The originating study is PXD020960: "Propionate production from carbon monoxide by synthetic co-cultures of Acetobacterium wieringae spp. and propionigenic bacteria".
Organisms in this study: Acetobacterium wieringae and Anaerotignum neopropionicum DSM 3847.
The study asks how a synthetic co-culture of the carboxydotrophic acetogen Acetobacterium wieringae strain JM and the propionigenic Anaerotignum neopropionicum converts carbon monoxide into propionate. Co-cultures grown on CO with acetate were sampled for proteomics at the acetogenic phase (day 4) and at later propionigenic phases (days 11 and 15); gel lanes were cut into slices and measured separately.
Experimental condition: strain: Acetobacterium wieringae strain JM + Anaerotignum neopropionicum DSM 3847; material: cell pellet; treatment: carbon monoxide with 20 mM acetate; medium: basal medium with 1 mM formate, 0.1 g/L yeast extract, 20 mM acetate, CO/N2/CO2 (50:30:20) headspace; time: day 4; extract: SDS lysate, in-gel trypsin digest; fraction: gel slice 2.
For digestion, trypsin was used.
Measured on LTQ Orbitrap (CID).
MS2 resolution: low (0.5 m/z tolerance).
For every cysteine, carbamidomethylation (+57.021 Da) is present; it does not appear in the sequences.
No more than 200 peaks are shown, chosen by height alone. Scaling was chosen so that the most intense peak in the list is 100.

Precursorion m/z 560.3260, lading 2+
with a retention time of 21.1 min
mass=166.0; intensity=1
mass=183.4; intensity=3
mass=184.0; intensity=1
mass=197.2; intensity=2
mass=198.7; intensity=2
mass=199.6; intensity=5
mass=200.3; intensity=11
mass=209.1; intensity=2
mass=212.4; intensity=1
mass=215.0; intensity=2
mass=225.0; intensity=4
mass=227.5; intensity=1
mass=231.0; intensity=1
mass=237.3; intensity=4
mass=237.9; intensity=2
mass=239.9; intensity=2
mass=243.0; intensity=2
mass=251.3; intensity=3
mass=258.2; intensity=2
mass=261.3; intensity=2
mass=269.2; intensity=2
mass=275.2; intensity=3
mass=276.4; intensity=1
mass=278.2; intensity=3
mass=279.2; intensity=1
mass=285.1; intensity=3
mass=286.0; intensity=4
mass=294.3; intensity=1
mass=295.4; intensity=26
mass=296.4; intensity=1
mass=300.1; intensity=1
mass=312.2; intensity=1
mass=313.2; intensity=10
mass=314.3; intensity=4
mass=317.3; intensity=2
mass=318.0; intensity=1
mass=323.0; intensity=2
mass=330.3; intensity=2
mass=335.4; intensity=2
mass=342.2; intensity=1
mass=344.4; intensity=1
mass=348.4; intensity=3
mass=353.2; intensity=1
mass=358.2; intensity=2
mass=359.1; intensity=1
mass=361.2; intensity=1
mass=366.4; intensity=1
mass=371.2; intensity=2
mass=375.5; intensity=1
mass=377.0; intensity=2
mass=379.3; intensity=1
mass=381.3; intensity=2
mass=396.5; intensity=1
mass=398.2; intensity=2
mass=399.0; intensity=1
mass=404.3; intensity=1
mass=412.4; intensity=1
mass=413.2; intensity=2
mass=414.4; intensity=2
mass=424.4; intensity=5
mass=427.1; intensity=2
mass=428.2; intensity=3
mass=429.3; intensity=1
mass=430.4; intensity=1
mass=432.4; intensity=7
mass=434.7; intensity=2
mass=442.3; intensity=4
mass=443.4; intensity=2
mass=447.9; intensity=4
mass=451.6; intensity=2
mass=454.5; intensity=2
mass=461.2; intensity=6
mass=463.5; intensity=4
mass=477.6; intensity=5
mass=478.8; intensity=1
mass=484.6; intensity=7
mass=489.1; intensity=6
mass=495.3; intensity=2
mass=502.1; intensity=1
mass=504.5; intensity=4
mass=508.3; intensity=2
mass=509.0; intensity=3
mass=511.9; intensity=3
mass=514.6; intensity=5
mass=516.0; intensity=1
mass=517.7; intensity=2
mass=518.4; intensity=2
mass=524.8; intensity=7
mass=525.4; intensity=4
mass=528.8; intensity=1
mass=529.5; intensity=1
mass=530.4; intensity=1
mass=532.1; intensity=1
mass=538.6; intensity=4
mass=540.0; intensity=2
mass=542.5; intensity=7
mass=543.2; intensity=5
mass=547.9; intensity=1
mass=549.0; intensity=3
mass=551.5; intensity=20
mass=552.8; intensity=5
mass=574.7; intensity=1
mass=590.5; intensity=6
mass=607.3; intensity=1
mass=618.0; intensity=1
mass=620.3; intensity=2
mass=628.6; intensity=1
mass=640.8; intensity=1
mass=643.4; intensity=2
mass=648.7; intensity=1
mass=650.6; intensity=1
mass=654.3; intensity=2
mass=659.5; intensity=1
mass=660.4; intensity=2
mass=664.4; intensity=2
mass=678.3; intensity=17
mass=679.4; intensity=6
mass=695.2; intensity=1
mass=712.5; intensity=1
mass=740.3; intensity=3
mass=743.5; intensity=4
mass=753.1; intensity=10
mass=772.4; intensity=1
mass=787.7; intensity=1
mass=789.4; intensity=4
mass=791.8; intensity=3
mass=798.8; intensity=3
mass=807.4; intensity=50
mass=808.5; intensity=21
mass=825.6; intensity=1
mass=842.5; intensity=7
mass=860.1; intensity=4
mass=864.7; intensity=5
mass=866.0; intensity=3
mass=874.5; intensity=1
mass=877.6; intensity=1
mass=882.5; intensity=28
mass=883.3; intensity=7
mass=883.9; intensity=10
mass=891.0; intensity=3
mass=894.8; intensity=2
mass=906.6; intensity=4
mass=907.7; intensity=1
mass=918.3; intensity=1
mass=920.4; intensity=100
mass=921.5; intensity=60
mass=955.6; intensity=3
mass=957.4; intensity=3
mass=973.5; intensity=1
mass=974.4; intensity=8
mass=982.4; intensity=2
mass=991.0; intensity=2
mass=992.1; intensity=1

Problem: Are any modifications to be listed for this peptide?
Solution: None to report.

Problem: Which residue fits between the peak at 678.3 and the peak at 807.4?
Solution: A difference of 129.1 is observed; it matches glutamate (E), residue mass 129.0.

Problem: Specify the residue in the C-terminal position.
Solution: Lysine, written K.

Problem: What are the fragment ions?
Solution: 200.3 b2 | 278.2 y2 | 285.1 a3 | 313.2 b3 | 442.3 b4 | 551.5 precursor-H2O^2+ | 678.3 y6 | 679.4 y6 isotope | 743.5 b7 | 789.4 y7-H2O | 807.4 y7 | 808.5 y7 isotope | 842.5 b8 | 920.4 y8 | 921.5 y8 isotope | 955.6 b9-H2O

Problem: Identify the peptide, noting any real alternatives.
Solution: AKIELSTVMK
Confidence in the match: secure, 99%

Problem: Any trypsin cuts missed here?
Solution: Missed cleavages: 1; C-terminal to K2.